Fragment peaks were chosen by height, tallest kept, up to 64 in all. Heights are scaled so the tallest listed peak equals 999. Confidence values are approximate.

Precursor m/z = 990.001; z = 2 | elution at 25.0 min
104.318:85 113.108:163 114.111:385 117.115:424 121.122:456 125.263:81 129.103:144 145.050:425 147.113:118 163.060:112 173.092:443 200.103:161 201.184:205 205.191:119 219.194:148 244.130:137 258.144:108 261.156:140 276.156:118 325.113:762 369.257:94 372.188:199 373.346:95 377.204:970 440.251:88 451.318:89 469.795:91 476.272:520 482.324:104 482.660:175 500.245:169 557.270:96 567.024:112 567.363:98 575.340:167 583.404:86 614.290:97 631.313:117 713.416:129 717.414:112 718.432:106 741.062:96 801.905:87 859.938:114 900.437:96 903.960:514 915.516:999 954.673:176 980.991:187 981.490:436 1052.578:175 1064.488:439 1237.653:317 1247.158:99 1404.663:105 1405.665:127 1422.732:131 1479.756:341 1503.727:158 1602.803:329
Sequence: TAAQQGGQANHPTAAVVTEK
Certainty: almost certain, 99%
Mods: none
Formula: C82H135N27O30
Theoretical neutral mass: 1977.9868 Da
Cleavages seen: 15 of 19
Species: Homo sapiens
Neutral mass: 1977.987 Da
Residues whose order the peaks leave open: T1-A2, A9-N10, P12-T13
Labelled peaks: 129.103 y1-H2O, 147.113 y1, 173.092 b2, 200.103 internal AQ, 244.130 b3, 258.144 y2-H2O, 276.156 y2, 372.188 b4, 377.204 y3, 440.251 internal PTAAV, 476.272 y4, 500.245 b5, 557.270 b6, 575.340 y5, 614.290 b7, 717.414 y7, 801.905 b17(2+), 903.960 y18(2+), 915.516 y9, 980.991 p-H2O(2+), 981.490 p-NH3(2+), 1052.578 y10, 1064.488 b11, 1237.653 y12, 1404.663 b15, 1405.665 b15 13C, 1422.732 y14, 1479.756 y15, 1503.727 b16, 1602.803 b17

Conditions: The biological material was derived from Homo sapiens. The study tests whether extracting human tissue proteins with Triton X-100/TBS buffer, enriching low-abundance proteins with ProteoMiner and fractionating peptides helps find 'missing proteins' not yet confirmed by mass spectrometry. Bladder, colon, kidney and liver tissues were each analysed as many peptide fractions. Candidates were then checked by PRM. Experimental condition: material: kidney tissue; method: LC-MS/MS, Q Exactive HF. Dissociation method: HCD.